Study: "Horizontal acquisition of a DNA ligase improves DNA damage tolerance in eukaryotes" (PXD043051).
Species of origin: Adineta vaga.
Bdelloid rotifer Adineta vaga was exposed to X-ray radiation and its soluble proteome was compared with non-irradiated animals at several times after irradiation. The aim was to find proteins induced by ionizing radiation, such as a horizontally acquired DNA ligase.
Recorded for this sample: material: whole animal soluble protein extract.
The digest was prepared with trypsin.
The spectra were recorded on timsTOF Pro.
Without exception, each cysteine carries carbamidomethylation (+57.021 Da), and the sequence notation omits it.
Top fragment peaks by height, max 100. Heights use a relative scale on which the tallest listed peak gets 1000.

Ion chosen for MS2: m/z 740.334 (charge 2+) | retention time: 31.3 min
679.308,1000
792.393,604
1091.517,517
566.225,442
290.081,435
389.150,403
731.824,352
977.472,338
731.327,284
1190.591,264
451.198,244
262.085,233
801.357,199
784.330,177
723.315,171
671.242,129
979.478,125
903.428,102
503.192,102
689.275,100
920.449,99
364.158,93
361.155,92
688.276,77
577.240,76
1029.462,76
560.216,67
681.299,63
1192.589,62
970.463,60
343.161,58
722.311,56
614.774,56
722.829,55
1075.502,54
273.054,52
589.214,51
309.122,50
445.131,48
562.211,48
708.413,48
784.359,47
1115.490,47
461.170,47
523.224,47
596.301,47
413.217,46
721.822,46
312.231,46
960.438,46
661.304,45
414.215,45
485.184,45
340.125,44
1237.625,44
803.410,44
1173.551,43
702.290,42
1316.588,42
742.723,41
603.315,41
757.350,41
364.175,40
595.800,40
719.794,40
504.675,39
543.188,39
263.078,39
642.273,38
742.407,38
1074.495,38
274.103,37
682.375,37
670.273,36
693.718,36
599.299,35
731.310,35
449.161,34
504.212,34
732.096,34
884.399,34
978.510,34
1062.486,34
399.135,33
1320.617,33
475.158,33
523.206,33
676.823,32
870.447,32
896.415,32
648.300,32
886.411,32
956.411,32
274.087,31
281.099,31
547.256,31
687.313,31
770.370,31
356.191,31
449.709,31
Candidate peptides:
  CEVNGQILDSCGK | 99%
Intensity explained: 68%
Cleavages seen: 8 of 12
Identified fragments:
a2 262.085
b2 290.081
int(EVN) 343.161
a3 361.155
b3 389.150
int(NGQI) 413.217
y4 451.198
b4-H2O 485.184
b4 503.192
b5-NH3 543.188
b5 560.216
y5 566.225
y11^2 595.800
y11^2 isotope 596.301
y6-H2O 661.304
b6-NH3 671.242
y6 679.308
b6 688.276
p-H2O^2 731.327
p-NH3^2 731.824
b7-NH3 784.330
y7 792.393
b7 801.357
y8-NH3 903.428
y8 920.449
y9-NH3 960.438
y9 977.472
b9 1029.462
y10-NH3 1074.495
y10 1091.517
y11-NH3 1173.551
y11 1190.591